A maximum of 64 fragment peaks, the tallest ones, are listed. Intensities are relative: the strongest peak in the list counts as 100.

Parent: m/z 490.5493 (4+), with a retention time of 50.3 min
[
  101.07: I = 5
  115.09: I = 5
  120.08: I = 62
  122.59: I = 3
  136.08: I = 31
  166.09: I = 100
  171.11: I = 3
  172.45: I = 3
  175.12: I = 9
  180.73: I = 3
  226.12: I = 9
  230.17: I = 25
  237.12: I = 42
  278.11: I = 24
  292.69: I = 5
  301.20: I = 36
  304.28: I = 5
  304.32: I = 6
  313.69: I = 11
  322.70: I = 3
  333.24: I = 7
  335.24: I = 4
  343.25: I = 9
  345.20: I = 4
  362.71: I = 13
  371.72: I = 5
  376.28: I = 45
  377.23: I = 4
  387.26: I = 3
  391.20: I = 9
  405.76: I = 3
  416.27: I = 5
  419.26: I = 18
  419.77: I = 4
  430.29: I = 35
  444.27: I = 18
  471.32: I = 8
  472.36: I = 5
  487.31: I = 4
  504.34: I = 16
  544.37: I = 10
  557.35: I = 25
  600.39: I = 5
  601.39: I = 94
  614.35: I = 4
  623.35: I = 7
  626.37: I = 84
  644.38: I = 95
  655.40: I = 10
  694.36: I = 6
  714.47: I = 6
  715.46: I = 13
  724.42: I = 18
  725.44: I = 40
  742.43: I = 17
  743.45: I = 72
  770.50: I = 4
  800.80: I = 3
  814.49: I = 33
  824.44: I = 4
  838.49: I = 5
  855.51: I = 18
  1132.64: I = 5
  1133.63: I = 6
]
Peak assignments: 101.07 = Imm-Q; 136.08 = Imm-Y; 230.17 = intact tag; 292.69 = y3-NH3++; 301.20 = y3++; 343.25 = b1; 376.28 = y1; 391.20 = internal IYN; 430.29 = b2; 487.31 = y2-NH3; 504.34 = y2; 601.39 = y3; 644.38 = y9-NH3++; 655.40 = b4; 714.47 = y4; 724.42 = b5-H2O; 742.43 = b5; 838.49 = b6-NH3; 855.51 = b6
Matches:
1) (+229.16)-LSPQSIYNLLPQK(+229.16) [secure, 99%]
Formula: C85[13C]8H153N19[15N]2O24
Precursor error: +3.8 ppm
Matched intensity: 40%
Residues whose order the peaks leave open: P3-Q4, Y7-L9

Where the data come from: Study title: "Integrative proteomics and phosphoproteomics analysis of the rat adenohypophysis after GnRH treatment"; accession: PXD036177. Sample source (organism): Rattus norvegicus. Proteins were cut into peptides with trypsin. Spectra were acquired by HCD fragmentation; the instrument was Q Exactive HF.